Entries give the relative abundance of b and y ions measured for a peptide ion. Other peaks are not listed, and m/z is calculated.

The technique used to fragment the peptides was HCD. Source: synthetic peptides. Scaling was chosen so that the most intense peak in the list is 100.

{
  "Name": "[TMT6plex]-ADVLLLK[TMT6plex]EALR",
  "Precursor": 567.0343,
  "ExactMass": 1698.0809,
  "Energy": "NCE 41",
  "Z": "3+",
  "peaks": [[175.119, 100, "y1"], [288.203, 6, "y2"], [301.207, 15, "b1"], [359.240, 35, "y3"], [416.234, 84, "b2"], [423.274, 5, "y5(2+)"], [479.816, 9, "y6(2+)"], [488.283, 10, "y4"], [515.303, 64, "b3"], [536.358, 9, "y7(2+)"], [592.900, 16, "y8(2+)"], [606.410, 34, "b7(2+)"], [628.387, 77, "b4"], [642.434, 42, "y9(2+)"], [670.931, 63, "b8(2+)"], [699.948, 17, "y10(2+)"], [706.450, 37, "b9(2+)"], [741.471, 52, "b5"], [762.992, 29, "b10(2+)"], [845.541, 11, "y5"], [854.555, 17, "b6"], [958.625, 16, "y6"], [1071.709, 15, "y7"], [1184.793, 13, "y8"], [1340.855, 2, "b8"], [1398.888, 2, "y10"]]
}

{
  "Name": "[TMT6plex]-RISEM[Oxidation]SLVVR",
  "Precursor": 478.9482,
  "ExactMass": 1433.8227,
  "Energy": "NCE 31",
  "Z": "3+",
  "peaks": [[175.119, 100, "y1"], [193.639, 11, "b1(2+)"], [243.674, 3, "y4(2+)"], [250.181, 2, "b2(2+)"], [274.187, 18, "y2"], [293.697, 5, "b3(2+)"], [358.219, 30, "b4(2+)"], [360.707, 2, "y6(2+)"], [373.256, 43, "y3"], [431.736, 7, "b5(2+)"], [475.252, 20, "b6(2+)"], [486.340, 37, "y4"], [531.794, 41, "b7(2+)"], [573.372, 54, "y5"], [581.329, 69, "b8(2+)"], [630.863, 21, "b9(2+)"], [715.430, 2, "b4"], [720.407, 8, "y6"], [849.450, 2, "y7"], [936.482, 1, "y8"], [949.497, 2, "b6"], [1062.582, 4, "b7"], [1161.650, 4, "b8"]]
}

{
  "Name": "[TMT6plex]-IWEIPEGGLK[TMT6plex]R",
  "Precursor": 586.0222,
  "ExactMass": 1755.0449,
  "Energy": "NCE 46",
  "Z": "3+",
  "peaks": [[175.119, 38, "y1"], [343.254, 66, "b1"], [351.745, 2, "y4(2+)"], [380.256, 29, "y5(2+)"], [444.777, 2, "y6(2+)"], [493.303, 27, "y7(2+)"], [529.334, 50, "b2"], [532.377, 2, "y2"], [549.845, 8, "y8(2+)"], [614.367, 4, "y9(2+)"], [645.461, 1, "y3"], [658.376, 100, "b3"], [702.482, 2, "y4"], [707.406, 6, "y10(2+)"], [759.504, 23, "y5"], [771.460, 17, "b4"], [888.546, 6, "y6"], [985.599, 56, "y7"], [1098.683, 8, "y8"], [1111.599, 2, "b8"], [1227.726, 6, "y9"], [1413.805, 3, "y10"]]
}

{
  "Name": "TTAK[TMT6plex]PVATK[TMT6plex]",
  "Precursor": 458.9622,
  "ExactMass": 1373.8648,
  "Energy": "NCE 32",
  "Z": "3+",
  "peaks": [[203.103, 20, "b2"], [316.202, 18, "b4(2+)"], [372.744, 30, "y5(2+)"], [376.276, 35, "y1"], [477.323, 35, "y2"], [548.361, 66, "y3"], [551.373, 18, "y6(2+)"], [586.892, 21, "y7(2+)"], [631.398, 40, "b4"], [647.429, 17, "y4"], [744.482, 100, "y5"]]
}

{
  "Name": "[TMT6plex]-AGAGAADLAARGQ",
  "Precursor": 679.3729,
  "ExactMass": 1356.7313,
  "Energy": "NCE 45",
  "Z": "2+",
  "peaks": [[147.076, 2, "y1"], [204.098, 3, "y2"], [301.207, 32, "b1"], [358.229, 27, "b2"], [360.199, 11, "y3"], [401.214, 1, "y8(2+)"], [429.266, 19, "b3"], [431.236, 8, "y4"], [486.287, 31, "b4"], [502.273, 10, "y5"], [557.324, 39, "b5"], [577.828, 2, "b11(2+)"], [615.357, 75, "y6"], [628.362, 15, "b6"], [730.384, 4, "y7"], [743.389, 100, "b7"], [801.421, 3, "y8"], [856.473, 11, "b8"], [872.458, 2, "y9"], [927.510, 5, "b9"], [929.480, 5, "y10"], [998.547, 2, "b10"], [1000.517, 3, "y11"], [1057.538, 6, "y12"]]
}

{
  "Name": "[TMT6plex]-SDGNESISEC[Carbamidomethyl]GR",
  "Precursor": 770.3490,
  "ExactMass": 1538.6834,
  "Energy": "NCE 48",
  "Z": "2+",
  "peaks": [[175.119, 88, "y1"], [232.140, 29, "y2"], [317.202, 32, "b1"], [392.171, 81, "y3"], [432.229, 100, "b2"], [489.251, 32, "b3"], [521.214, 12, "y4"], [603.294, 63, "b4"], [608.246, 23, "y5"], [721.330, 10, "y6"], [732.336, 71, "b5"], [808.362, 30, "y7"], [819.368, 56, "b6"], [932.452, 9, "b7"], [937.404, 6, "y8"], [1019.484, 7, "b8"], [1108.469, 35, "y10"], [1223.496, 4, "y11"], [1365.579, 4, "b11"]]
}

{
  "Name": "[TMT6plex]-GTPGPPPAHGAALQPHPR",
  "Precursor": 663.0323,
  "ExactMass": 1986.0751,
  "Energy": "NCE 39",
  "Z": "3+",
  "peaks": [[175.119, 2, "y1"], [272.172, 9, "y2"], [287.192, 2, "b1"], [388.239, 16, "b2"], [506.283, 15, "y4"], [521.288, 7, "b9(2+)"], [542.314, 100, "b4"], [549.798, 11, "b10(2+)"], [585.317, 7, "b11(2+)"], [620.835, 7, "b12(2+)"], [626.339, 1, "y12(2+)"], [634.342, 4, "y5"], [639.366, 5, "b5"], [674.865, 7, "y13(2+)"], [677.377, 2, "b13(2+)"], [723.392, 3, "y14(2+)"], [736.419, 2, "b6"], [741.407, 2, "b14(2+)"], [747.426, 7, "y6"], [800.429, 2, "y16(2+)"], [818.463, 9, "y7"], [889.500, 10, "y8"], [904.509, 18, "b8"], [946.522, 39, "y9"], [1083.581, 10, "y10"], [1154.618, 7, "y11"], [1251.671, 14, "y12"], [1348.723, 7, "y13"]]
}

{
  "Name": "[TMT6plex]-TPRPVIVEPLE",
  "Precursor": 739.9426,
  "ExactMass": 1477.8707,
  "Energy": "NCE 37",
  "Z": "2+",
  "peaks": [[148.060, 6, "y1"], [261.145, 25, "y2"], [331.218, 15, "b1"], [358.197, 37, "y3"], [390.750, 8, "b5(2+)"], [447.292, 18, "b6(2+)"], [487.240, 2, "y4"], [496.826, 25, "b7(2+)"], [561.348, 100, "b8(2+)"], [584.372, 7, "b3"], [609.874, 78, "b9(2+)"], [666.416, 21, "b10(2+)"], [780.493, 4, "b5"], [893.577, 13, "b6"], [992.645, 13, "b7"], [1121.688, 51, "b8"], [1148.667, 17, "y10"]]
}

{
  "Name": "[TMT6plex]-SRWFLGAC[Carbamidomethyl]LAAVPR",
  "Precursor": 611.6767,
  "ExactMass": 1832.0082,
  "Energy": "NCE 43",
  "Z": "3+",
  "peaks": [[175.119, 49, "y1"], [237.155, 26, "b2(2+)"], [272.172, 59, "y2"], [317.202, 7, "b1"], [330.195, 7, "b3(2+)"], [371.240, 13, "y3"], [403.729, 13, "b4(2+)"], [442.277, 37, "y4"], [460.271, 5, "b5(2+)"], [473.303, 14, "b2"], [488.782, 21, "b6(2+)"], [513.314, 70, "y5"], [524.300, 24, "b7(2+)"], [604.316, 100, "b8(2+)"], [626.398, 29, "y6"], [659.383, 3, "b3"], [660.858, 45, "b9(2+)"], [696.376, 46, "b10(2+)"], [731.895, 13, "b11(2+)"], [786.429, 17, "y7"], [806.451, 5, "b4"], [829.956, 3, "b13(2+)"], [857.466, 8, "y8"], [914.488, 31, "y9"], [919.535, 2, "b5"], [976.557, 5, "b6"], [1027.572, 9, "y10"], [1047.594, 4, "b7"], [1174.640, 4, "y11"], [1207.624, 4, "b8"], [1360.719, 2, "y12"]]
}